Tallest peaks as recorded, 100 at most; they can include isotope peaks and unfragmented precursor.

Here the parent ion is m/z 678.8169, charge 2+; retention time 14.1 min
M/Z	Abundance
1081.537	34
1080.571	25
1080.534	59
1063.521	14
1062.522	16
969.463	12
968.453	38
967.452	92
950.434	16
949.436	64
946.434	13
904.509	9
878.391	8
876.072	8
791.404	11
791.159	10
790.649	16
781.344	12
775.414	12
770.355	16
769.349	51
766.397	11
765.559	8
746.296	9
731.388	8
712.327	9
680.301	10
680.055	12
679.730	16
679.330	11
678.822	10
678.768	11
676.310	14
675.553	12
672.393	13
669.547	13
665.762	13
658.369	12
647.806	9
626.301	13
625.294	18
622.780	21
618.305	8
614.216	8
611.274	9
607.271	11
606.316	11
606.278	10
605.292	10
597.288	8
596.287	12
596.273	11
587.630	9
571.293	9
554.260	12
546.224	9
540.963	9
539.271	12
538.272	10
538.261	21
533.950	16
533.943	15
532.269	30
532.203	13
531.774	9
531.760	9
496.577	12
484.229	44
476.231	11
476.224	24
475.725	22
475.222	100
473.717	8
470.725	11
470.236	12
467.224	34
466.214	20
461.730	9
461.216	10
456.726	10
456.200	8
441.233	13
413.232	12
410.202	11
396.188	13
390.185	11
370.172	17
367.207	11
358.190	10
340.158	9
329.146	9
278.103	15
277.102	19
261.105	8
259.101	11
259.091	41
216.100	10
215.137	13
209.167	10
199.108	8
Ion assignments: 216.100 is internal-GAS; 259.091 is y2-H2O; 277.102 is y2; 329.146 is internal-SSGP; 370.172 is internal-PSGGA; 390.185 is y3; 396.188 is internal-PPSGG; 410.202 is b5; 441.233 is internal-PTIE; 467.224 is b6; 538.261 is b7; 625.294 is b8; 626.301 is b8 13C; 678.822 is precursor^2+; 712.327 is b9; 769.349 is b10; 770.355 is b10 13C; 949.436 is b12-H2O; 950.434 is b12-H2O 13C; 967.452 is b12; 968.453 is b12 13C; 969.463 is b12 13C2; 1062.522 is b13-H2O; 1063.521 is b13-H2O 13C; 1080.534 is b13; 1081.537 is b13 13C
Candidate peptides: {"APPSGGASSGPTIEE": "high"}
Chemical formula: C56H89N15O24; Explained intensity: 40%; Cleavages seen: 8 of 14; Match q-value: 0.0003; Protein match: Heat shock cognate 71 kDa protein (Hspa8, P63017); Residues the ladder does not order: A1-G5, P11-T12

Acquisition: The analysed material came from Mus musculus. Sample details: material: kidney; extract: endogenous peptide extract. Was there a digestion step? No, the peptides were measured without protease treatment. Run on timsTOF HT.